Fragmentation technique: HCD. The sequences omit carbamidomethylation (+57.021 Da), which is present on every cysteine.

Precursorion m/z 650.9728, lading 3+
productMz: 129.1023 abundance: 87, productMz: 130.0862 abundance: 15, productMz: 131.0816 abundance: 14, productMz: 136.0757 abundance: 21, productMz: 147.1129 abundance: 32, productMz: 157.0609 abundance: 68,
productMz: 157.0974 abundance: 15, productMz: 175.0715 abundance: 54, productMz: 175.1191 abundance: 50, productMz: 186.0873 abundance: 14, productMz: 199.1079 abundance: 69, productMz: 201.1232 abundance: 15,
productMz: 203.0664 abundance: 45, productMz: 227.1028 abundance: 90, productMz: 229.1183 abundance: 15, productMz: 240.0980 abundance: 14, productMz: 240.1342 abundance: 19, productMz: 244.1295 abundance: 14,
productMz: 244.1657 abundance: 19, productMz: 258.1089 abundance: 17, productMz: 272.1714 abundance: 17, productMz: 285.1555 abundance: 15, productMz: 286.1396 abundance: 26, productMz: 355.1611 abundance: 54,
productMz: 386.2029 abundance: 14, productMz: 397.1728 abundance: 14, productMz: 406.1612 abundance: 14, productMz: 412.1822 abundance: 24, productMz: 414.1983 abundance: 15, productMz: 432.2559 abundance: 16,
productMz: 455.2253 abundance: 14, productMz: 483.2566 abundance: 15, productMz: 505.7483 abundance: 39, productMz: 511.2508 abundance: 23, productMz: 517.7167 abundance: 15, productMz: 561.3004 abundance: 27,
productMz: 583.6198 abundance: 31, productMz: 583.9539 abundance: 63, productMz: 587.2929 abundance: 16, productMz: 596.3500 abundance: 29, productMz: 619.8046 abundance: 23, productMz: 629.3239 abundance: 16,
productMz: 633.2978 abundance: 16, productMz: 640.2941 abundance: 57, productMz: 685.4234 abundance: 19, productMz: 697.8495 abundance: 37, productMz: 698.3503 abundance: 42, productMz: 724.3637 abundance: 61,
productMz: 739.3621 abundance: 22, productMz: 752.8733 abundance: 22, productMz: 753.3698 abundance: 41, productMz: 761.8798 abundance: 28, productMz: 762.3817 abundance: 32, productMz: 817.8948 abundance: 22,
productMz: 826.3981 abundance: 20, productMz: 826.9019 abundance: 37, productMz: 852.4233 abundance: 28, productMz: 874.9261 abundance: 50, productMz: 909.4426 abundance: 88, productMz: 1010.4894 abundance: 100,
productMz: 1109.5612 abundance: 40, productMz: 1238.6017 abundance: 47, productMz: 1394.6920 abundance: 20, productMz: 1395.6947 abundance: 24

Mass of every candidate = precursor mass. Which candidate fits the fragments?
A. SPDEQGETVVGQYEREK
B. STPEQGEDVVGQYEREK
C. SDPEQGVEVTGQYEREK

Option: C; peptide: SDPEQGVEVTGQYEREK. Count of matched b and y ions: 11 for A, 8 for B and 18 for C.

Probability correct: 99%
Ions assigned: y1-H2O = 129.1023; y1-NH3 = 130.0862; immonium Y = 136.0757; y1 = 147.1129; internal GV = 157.0974; a2 = 175.0715; internal QG = 186.0873; internal PE-CO = 199.1079; internal VT = 201.1232; b2 = 203.0664; internal PE = 227.1028; internal VE = 229.1183; internal EQ-H2O = 240.0980; internal EQ = 258.1089; internal QGV = 285.1555; internal GVE = 286.1396; internal PEQ = 355.1611; internal VTGQ = 386.2029; internal PEQG = 412.1822; internal EQGV = 414.1983; y3 = 432.2559; y7 2+ = 455.2253; y8 2+ = 505.7483; internal PEQGV = 511.2508; y4 = 561.3004; y15 3+ = 583.6198; y15 3+ isotope = 583.9539; y10 2+ = 619.8046; internal PEQGVE = 640.2941; y12 2+ = 697.8495; y12 2+ isotope = 698.3503; y5 = 724.3637; y13-H2O 2+ = 752.8733; y13-NH3 2+ = 753.3698; y13 2+ = 761.8798; y13 2+ isotope = 762.3817; y14-NH3 2+ = 817.8948; y14 2+ = 826.3981; y14 2+ isotope = 826.9019; y6 = 852.4233; y15 2+ = 874.9261; y7 = 909.4426; y8 = 1010.4894; y9 = 1109.5612; y10 = 1238.6017; y12 = 1394.6920; y12 isotope = 1395.6947